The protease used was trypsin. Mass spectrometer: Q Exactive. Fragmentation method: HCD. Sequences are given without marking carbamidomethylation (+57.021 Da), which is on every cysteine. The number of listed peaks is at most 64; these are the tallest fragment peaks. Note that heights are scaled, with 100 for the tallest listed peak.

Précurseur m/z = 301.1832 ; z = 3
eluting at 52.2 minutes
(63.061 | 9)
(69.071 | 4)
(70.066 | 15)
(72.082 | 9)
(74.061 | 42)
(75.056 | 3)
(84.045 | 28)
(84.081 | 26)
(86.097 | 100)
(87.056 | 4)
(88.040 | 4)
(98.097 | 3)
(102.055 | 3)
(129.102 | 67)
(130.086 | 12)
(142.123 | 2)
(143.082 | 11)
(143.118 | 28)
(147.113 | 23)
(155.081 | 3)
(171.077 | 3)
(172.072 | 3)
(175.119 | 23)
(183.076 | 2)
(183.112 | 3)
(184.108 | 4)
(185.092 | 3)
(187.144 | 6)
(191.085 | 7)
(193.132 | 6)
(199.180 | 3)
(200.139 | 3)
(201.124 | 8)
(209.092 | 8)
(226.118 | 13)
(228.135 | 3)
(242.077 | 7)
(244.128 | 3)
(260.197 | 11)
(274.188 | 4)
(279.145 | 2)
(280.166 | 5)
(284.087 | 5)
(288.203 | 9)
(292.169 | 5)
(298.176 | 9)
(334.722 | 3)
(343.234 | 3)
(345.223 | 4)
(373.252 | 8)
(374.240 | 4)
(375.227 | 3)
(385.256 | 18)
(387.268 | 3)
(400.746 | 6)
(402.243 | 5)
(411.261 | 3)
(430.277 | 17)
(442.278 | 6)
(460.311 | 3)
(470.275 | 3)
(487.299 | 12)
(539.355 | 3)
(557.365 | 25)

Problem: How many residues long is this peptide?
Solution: 8 amino acid residues.

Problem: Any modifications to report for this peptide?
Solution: No reportable modification.

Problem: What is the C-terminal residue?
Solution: That is lysine (K).

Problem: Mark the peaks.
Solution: immonium P = 70.066; y1++ = 74.061; immonium K-NH3 = 84.081; immonium L/I = 86.097; immonium D = 88.040; y1-H2O+ = 129.102; y1-NH3+ = 130.086; y1+ = 147.113; y3++ = 187.144; y2+ = 260.197; PSI-H2O internal = 280.166; PSI internal = 298.176; y6-NH3++ = 334.722; y6++ = 343.234; y7++ = 400.746; PSII internal = 411.261; y4+ = 460.311; y5-H2O+ = 539.355; y5+ = 557.365

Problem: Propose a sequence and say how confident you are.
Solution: TDKPSIIK, probability 0.90 or TDKPSLIK, probability 0.05